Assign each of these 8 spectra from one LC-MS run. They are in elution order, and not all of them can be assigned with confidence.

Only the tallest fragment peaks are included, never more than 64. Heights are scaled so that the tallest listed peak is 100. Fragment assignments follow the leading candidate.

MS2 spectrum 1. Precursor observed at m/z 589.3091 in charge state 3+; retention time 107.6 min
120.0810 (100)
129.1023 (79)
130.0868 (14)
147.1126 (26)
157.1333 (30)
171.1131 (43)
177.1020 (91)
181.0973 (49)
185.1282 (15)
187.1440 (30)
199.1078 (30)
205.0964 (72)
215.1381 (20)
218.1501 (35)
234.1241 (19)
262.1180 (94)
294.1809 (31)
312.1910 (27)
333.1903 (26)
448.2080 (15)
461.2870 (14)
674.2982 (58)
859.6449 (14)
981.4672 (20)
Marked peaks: 120.0810 (immonium F), 129.1023 (y1-18), 130.0868 (y1-17), 147.1126 (y1), 157.1333 (internal-IA-28), 171.1131 (internal-AV), 177.1020 (a2), 181.0973 (internal-PT-18), 185.1282 (internal-IA), 187.1440 (internal-TL-28), 199.1078 (internal-PT), 205.0964 (b2), 215.1381 (internal-TL), 218.1501 (y2), 234.1241 (a3), 262.1180 (b3), 294.1809 (internal-PTL-18), 312.1910 (internal-PTL), 448.2080 (y4), 674.2982 (y6), 981.4672 (y9)
Peptide: GFGVPTLIAVHPEN(+0.98)DAK
Probability: 85%
Also possible: n/a
Mods: deamidation on N14
Bonds covered: 7 of 16
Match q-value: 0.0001
Observed mass: 1764.905 Da
Order not fixed by the main ion series: G1-F2, V4-I8, A9-H11, P12-E13, N14-D15

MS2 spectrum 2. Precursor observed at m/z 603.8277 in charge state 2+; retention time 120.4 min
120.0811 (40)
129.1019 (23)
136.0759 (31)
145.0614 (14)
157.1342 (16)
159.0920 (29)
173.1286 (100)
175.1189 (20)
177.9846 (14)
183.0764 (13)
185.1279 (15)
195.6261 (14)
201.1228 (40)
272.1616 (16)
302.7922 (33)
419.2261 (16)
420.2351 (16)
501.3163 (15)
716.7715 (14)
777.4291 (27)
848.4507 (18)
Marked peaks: 120.0811 (immonium F), 157.1342 (internal-LA-28), 173.1286 (a2), 175.1189 (y1), 185.1279 (internal-LA), 201.1228 (b2), 272.1616 (b3), 501.3163 (y4), 777.4291 (y6), 848.4507 (y7)
Peptide: SLASAFENIVR
Probability: 99%
Also possible: n/a
Mods: none
Bonds covered: 6 of 10
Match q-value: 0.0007
Observed mass: 1205.641 Da
Order not fixed by the main ion series: S1-L2, F6-E7, N8-V10

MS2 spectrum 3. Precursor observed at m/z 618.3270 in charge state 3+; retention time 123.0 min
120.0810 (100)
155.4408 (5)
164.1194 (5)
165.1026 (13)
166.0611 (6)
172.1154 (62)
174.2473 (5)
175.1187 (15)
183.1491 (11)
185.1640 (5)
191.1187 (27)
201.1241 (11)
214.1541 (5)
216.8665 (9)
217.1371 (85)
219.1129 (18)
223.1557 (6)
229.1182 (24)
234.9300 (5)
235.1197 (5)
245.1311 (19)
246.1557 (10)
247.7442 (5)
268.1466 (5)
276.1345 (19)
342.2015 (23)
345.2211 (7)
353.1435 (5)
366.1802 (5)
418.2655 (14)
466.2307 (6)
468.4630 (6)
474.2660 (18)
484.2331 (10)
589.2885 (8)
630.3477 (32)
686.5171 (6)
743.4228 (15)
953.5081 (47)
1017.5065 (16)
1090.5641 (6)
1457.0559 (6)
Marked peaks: 175.1187 (y1), 217.1371 (a2), 245.1311 (b2), 342.2015 (internal-IVE), 345.2211 (y3), 474.2660 (y4), 589.2885 (y5), 953.5081 (y9-64), 1017.5065 (y9), 1090.5641 (y10-64)
Peptide: MIVELIHPIAM(+15.99)DEGLR
Probability: 90%
Also possible: n/a
Mods: oxidation on M11
Bonds covered: 6 of 15
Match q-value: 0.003
Observed mass: 1851.959 Da
Order not fixed by the main ion series: M1-I2, V3-H7, P8-M11, G14-L15

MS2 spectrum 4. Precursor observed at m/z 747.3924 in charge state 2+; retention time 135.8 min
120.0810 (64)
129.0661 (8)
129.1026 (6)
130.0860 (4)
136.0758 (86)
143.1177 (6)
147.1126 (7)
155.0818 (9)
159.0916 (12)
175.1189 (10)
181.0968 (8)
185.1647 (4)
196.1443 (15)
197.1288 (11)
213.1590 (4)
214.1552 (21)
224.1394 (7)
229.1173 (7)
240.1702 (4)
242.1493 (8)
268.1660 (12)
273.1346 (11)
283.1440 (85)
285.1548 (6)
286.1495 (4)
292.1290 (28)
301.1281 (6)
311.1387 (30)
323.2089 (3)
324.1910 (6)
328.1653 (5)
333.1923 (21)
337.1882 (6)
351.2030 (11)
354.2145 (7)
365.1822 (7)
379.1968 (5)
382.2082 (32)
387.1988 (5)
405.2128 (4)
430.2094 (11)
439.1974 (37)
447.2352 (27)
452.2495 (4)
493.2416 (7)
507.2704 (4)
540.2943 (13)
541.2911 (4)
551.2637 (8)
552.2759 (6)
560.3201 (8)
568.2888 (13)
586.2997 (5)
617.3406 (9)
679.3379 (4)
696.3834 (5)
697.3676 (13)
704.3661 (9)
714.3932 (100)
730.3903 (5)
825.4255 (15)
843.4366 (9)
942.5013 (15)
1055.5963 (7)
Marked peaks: 120.0810 (immonium F), 129.1026 (y1-18), 130.0860 (y1-17), 136.0758 (immonium Y), 147.1126 (y1), 155.0818 (internal-PG), 159.0916 (immonium W), 185.1647 (internal-IV-28), 213.1590 (internal-IV), 214.1552 (internal-QI-28), 229.1173 (internal-VE), 242.1493 (internal-QI), 268.1660 (internal-PGL), 273.1346 (internal-NW-28), 283.1440 (a2), 285.1548 (internal-GLN), 292.1290 (internal-YQ), 301.1281 (internal-NW), 311.1387 (b2), 333.1923 (y2), 382.2082 (internal-PGLN), 405.2128 (internal-YQI), 430.2094 (y3-17), 439.1974 (b3), 447.2352 (y3), 552.2759 (b4), 560.3201 (y4), 568.2888 (internal-PGLNW), 617.3406 (y5), 697.3676 (y6-17), 714.3932 (y6), 825.4255 (y7-18), 843.4366 (y7), 942.5013 (y8), 1055.5963 (y9)
Peptide: FYQIVEPGLNWK
Probability: 99%
Also possible: n/a
Mods: none
Bonds covered: 10 of 11
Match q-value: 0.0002
Observed mass: 1492.770 Da
Order not fixed by the main ion series: F1-Y2

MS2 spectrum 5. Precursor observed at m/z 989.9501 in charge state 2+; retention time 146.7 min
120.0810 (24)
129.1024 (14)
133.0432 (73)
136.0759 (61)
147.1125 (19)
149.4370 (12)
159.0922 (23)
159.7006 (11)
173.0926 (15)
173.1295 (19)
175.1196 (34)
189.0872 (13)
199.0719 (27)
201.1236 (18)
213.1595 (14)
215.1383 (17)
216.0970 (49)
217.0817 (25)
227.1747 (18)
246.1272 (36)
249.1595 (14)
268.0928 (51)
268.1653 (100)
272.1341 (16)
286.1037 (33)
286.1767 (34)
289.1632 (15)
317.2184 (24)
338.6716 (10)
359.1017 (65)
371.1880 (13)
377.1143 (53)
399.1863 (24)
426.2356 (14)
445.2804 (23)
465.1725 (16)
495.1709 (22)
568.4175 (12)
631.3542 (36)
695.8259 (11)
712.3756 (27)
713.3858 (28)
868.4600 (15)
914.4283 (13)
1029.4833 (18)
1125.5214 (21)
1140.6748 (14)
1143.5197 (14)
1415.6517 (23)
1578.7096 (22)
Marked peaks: 129.1024 (y1-18), 133.0432 (immonium C(cam)), 136.0759 (immonium Y), 147.1125 (y1), 159.0922 (immonium W), 189.0872 (a2), 199.0719 (b2-18), 217.0817 (b2), 317.2184 (y3), 359.1017 (b3-18), 377.1143 (b3), 445.2804 (y4), 495.1709 (internal-TDYD), 631.3542 (y5), 1125.5214 (y9)
Peptide: DTC(+57.02)IYSITDYDWQAVK at M+1
Probability: 90%
Also possible: n/a
Mods: carbamidomethylation on C3
Bonds covered: 7 of 15
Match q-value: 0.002
Observed mass: 1977.886 Da (M+1 peak)
Order not fixed by the main ion series: D1-T2, I4-I7, T8-D11, A14-V15

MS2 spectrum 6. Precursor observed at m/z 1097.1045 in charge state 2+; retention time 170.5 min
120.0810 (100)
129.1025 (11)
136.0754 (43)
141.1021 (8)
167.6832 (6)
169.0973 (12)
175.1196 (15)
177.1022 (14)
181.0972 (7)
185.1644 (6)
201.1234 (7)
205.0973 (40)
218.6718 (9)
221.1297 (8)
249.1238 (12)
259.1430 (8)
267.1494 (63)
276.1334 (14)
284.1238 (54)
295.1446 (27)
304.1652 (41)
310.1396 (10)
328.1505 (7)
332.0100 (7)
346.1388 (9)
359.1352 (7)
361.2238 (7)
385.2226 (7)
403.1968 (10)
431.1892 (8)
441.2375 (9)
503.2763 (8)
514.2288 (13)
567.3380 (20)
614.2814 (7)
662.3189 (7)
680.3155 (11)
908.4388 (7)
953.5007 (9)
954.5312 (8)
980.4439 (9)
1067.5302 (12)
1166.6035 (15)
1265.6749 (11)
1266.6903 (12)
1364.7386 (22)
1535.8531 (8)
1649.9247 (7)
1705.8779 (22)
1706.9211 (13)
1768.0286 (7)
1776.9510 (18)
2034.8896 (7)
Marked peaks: 120.0810 (immonium F), 175.1196 (y1), 177.1022 (a2), 205.0973 (b2), 304.1652 (b3), 567.3380 (y5), 1067.5302 (y9), 1166.6035 (y10), 1265.6749 (y11), 1364.7386 (y12), 1776.9510 (y18)
Peptide: GFVIAGGGGIVVVEELEHALAR
Probability: 90%
Also possible: n/a
Mods: none
Bonds covered: 9 of 21
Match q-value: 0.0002
Observed mass: 2192.194 Da
Order not fixed by the main ion series: G1-F2, A5-I10, E14-E17, H18-A21

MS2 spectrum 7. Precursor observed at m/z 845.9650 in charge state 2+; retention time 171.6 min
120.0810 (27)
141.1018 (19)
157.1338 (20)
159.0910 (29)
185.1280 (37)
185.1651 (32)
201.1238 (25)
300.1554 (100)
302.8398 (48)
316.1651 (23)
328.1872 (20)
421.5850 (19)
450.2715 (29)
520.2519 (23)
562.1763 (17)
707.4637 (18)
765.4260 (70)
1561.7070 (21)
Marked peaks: 120.0810 (immonium F), 157.1338 (a2), 159.0910 (immonium W), 185.1280 (b2), 300.1554 (b3), 316.1651 (internal-PAF), 328.1872 (internal-DIV), 450.2715 (y4), 520.2519 (internal-PAFFG), 765.4260 (y7)
Peptide: LADIVLWDPAFFGVK
Probability: 80%
Also possible: n/a
Observed mass: 1689.915 Da

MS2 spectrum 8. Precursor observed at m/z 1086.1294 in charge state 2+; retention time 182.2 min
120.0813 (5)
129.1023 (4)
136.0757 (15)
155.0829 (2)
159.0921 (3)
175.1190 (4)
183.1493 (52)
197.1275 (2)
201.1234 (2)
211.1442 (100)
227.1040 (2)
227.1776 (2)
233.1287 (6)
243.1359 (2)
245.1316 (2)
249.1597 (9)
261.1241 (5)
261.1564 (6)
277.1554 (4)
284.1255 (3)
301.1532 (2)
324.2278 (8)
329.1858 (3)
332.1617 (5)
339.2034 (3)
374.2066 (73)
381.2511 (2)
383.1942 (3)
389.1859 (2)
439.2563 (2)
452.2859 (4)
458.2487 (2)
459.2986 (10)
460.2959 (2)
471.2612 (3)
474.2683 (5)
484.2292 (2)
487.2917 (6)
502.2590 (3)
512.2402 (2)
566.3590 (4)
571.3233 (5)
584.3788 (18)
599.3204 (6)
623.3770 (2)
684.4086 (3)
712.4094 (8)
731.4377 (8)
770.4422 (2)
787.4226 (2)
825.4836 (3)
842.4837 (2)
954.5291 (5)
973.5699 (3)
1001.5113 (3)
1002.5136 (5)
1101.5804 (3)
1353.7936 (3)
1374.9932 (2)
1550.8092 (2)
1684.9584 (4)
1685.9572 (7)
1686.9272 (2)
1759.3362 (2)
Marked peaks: 120.0813 (immonium F), 129.1023 (y1-18), 136.0757 (immonium Y), 155.0829 (internal-GP), 183.1493 (a2), 211.1442 (b2), 227.1776 (internal-IL), 233.1287 (internal-PY-28), 243.1359 (internal-LE), 249.1597 (internal-LY-28), 261.1241 (internal-PY), 261.1564 (y2), 277.1554 (internal-LY), 324.2278 (internal-PIL), 332.1617 (internal-PYA), 339.2034 (internal-AGPI), 374.2066 (b3), 381.2511 (internal-GPIL), 459.2986 (a4), 487.2917 (b4), 566.3590 (internal-PILLE), 584.3788 (y5), 599.3204 (internal-PYAGPI), 731.4377 (y6), 842.4837 (y7-18), 973.5699 (y8), 1353.7936 (y12), 1684.9584 (b15), 1685.9572 (b15 M+1)
Peptide: PLYIPYAGPILLEFPLLNK
Probability: 99%
Also possible: n/a
Mods: none
Bonds covered: 9 of 18
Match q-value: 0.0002
Observed mass: 2170.244 Da
Order not fixed by the main ion series: P1-L2, P5-A7, G8-L11, L12-E13, N18-K19

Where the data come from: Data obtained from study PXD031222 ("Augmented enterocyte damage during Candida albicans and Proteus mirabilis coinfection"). Species listed for the study: Candida albicans and Proteus mirabilis HI4320. The sample: strain: HI4320; medium: KBM cell culture medium; treatment: none (unconditioned medium); time: 5 h. Digestion enzyme: trypsin. Which instrument? Q Exactive HF.